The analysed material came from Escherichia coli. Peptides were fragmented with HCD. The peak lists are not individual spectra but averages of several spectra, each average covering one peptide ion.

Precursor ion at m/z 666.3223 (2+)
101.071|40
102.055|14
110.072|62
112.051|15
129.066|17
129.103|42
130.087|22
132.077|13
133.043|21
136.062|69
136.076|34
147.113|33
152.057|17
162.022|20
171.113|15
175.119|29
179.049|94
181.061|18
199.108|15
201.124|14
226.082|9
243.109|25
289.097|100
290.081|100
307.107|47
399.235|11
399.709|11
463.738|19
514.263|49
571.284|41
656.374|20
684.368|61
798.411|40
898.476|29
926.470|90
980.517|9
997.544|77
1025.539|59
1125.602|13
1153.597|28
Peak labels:
290.081: y2-NH3
289.097: y2-H2O
179.049: y1
926.470: b8
997.544: a9
684.368: b6
1025.539: b9
514.263: b4
307.107: y2
571.284: b5
101.071: Imm-Q
798.411: b7
898.476: a8
1153.597: b10
243.109: int(NQ)
133.043: Imm-C(cam)
656.374: a6
463.738: b8²⁺
171.113: int(GI)
102.055: Imm-E
1125.602: a10
399.709: b7²⁺
399.235: b3
Putative peptide: RIEDGINQVQC(cam) 0.99
Order not fixed by the main ion series: R1-E3